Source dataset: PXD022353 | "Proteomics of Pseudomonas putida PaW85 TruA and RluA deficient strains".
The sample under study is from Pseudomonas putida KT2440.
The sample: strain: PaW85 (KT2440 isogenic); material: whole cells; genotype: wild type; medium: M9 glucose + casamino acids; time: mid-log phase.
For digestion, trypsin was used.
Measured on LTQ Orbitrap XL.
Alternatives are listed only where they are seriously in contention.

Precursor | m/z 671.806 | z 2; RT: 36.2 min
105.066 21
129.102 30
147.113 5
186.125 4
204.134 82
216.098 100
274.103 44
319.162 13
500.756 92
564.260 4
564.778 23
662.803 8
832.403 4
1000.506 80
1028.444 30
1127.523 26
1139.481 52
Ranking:
#1 SQVTC(+57.02)RYEDGK - 0.99
Mods: carbamidomethylation on C5; Formula: C54H87N17O21S; Calculated mass: 1341.5983 Da; Explained intensity: 57%; Bond coverage: 5 of 10; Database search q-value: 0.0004; Neutral mass: 1341.597 Da; Stretches of unproven order: S1-Q2, T4-E8
Fragment matches: 147.113 is y1, 204.134 is y2, 319.162 is y3, 1028.444 is y8, 1127.523 is y9, 564.260 is y9²⁺, 216.098 is b2, 1139.481 is b9, 129.102 is y1-H2O, 186.125 is y2-H2O, 662.803 is prec-H2O²⁺